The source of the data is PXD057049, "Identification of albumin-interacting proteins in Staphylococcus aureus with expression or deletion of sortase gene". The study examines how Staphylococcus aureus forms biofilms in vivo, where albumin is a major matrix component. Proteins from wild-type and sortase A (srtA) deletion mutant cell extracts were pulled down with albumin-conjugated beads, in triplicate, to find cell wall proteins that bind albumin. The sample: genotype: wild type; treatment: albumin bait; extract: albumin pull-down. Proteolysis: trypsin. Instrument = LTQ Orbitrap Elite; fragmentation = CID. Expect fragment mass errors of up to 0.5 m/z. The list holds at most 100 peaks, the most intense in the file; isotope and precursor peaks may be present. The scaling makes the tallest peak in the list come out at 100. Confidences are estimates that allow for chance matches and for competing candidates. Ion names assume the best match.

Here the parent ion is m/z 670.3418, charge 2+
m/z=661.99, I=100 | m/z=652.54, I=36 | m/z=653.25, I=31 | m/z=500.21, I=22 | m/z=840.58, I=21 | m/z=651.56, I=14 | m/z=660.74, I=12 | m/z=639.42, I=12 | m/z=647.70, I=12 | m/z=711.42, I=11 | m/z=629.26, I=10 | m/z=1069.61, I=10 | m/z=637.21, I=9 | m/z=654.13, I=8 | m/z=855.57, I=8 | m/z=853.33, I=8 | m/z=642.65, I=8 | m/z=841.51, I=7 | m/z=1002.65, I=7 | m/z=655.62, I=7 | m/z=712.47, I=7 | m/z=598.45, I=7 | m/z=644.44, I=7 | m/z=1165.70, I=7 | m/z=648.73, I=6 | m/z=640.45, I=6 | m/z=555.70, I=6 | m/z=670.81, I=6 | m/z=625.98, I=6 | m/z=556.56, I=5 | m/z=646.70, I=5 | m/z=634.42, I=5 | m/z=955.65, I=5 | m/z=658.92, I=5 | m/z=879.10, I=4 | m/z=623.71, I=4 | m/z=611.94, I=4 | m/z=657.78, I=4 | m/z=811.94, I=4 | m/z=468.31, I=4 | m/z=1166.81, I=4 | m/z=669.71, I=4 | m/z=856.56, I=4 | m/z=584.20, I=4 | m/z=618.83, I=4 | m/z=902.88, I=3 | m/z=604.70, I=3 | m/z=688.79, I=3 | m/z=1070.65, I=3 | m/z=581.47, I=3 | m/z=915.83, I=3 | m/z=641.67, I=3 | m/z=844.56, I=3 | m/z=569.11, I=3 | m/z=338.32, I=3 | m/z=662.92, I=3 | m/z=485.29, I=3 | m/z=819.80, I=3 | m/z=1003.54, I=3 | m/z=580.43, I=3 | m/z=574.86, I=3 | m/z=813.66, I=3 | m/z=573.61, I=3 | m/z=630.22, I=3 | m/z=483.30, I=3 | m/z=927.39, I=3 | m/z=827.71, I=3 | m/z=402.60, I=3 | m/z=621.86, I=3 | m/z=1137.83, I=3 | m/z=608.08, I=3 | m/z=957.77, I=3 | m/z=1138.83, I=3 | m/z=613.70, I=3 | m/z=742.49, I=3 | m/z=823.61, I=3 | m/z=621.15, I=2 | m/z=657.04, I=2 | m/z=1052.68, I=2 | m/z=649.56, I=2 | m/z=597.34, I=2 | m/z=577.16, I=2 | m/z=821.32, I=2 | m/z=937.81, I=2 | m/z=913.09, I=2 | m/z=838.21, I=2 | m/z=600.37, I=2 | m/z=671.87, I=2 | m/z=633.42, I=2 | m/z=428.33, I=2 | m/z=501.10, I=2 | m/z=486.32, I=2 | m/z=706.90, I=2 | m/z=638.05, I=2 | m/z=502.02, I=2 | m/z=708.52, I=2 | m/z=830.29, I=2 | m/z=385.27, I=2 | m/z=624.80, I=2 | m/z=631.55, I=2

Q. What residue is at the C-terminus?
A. R, arginine.

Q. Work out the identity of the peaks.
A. 338.32 [y2], 385.27 [b3], 468.31 [y3-NH3], 483.30 [b4-NH3], 485.29 [y3], 500.21 [b4], 501.10 [b4 iso1], 580.43 [y4-H2O], 598.45 [y4], 629.26 [b5], 630.22 [b5 iso1], 711.42 [y5], 742.49 [b6], 840.58 [y6], 841.51 [y6 iso1], 855.57 [b7], 856.56 [b7 iso1], 955.65 [y7], 1002.65 [b8], 1003.54 [b8 iso1], 1069.61 [y8], 1070.65 [y8 iso1], 1165.70 [b9], 1166.81 [b9 iso1]

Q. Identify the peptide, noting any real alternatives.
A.
#1 NRNDELLFYR (0.99)

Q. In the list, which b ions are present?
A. b3, b4, b5, b6, b7, b8 and b9.